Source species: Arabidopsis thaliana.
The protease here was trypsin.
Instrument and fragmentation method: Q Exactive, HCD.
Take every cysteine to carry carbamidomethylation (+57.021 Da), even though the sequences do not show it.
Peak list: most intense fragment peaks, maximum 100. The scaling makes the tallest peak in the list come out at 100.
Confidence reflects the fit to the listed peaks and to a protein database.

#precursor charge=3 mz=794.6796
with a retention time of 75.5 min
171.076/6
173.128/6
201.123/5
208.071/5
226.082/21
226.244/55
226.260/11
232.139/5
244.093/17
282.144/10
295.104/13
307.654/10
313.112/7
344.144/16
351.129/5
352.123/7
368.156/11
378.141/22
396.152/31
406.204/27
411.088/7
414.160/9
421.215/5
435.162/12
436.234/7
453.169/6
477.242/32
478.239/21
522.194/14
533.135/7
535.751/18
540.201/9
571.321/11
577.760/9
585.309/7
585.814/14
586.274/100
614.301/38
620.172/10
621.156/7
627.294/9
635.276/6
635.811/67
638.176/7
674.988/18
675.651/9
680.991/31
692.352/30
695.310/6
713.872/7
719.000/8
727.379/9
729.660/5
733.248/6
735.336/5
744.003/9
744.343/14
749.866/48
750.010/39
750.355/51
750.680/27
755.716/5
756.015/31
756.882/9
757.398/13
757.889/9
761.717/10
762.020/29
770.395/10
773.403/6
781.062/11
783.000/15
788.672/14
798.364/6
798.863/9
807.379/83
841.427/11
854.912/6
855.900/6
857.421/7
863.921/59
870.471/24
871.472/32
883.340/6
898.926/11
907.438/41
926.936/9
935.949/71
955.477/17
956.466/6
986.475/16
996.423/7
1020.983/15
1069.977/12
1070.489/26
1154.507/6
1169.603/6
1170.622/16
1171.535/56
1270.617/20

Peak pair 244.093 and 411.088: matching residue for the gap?
The observed gap, 166.995, agrees with the residue mass of serine (S) with phosphorylation, 166.998.

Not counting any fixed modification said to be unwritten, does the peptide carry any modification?
Yes, the peptide has phosphorylation on S3.

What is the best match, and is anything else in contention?
ENS[Phospho]TGSLDDLVTDNNLHASSGR (prob. 0.98)

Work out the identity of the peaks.
232.139 y2; 406.204 y4; 477.242 y5; 614.301 y6; 307.654 y6^2+; 727.379 y7; 841.427 y8; 421.215 y8^2+; 955.477 y9; 478.239 y9^2+; 1070.489 y10; 535.751 y10^2+; 1171.535 y11; 586.274 y11^2+; 1270.617 y12; 635.811 y12^2+; 692.352 y13^2+; 749.866 y14^2+; 807.379 y15^2+; 863.921 y16^2+; 907.438 y17^2+; 935.949 y18^2+; 986.475 y19^2+; 1069.977 y20^2+; 244.093 b2; 411.088 b3; 577.760 y11-NH3^2+; 627.294 y12-NH3^2+; 798.863 y15-NH3^2+; 854.912 y16-H2O^2+; 898.926 y17-NH3^2+; 926.936 y18-H2O^2+; 1020.983 y20-H3PO4^2+; 226.082 b2-H2O; 313.112 b3-H3PO4; 414.160 b4-H3PO4; 638.176 b6-H2O; 762.020 precursor-H3PO4^3+; 788.672 precursor-H2O^3+; 173.128 int. SL-CO; 201.123 int. SL; 344.144 int. LDD

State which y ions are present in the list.
y2, y4, y5, y6, y7, y8, y9, y10, y11, y12, y13, y14, y15, y16, y17, y18, y19 and y20.

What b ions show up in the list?
b2 and b3.